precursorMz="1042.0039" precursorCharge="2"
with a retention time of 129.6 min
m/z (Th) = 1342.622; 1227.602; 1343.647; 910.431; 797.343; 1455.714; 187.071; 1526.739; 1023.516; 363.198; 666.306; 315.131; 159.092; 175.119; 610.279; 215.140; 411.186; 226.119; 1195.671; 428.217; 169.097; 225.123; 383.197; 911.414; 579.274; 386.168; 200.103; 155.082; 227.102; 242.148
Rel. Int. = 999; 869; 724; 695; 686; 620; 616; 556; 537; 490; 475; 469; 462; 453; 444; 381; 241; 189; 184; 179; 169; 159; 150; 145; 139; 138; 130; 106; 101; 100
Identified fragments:
175.119,y1
187.071,internal-GE
200.103,internal-QA
215.140,a2
225.123,b2-H2O
315.131,internal-GEQ
363.198,y3
386.168,internal-GEQA
411.186,b4-H2O
579.274,y5
610.279,b6-H2O
666.306,y6
797.343,y7
910.431,y8
1023.516,y9
1227.602,y11
1342.622,y12
1455.714,y13
1526.739,y14
Likeliest peptide: EIGEQALDGFLLMSTDTSR, probability 0.99
Modifications: none; Elemental formula: C88H143N23O33S; Monoisotopic mass: 2081.9939 Da; Mass error: -0.3 ppm; Source protein: Transcriptional regulator, LuxR family (SPOA0038, Q5LLJ9)

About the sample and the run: Organisms in this study: Alteromonas macleodii and Ruegeria pomeroyi DSS-3. Sample details: strain: DSS-3; material: cells; medium: acetate. Digestion of the proteins employed trypsin. For these measurements the instrument was Orbitrap Fusion.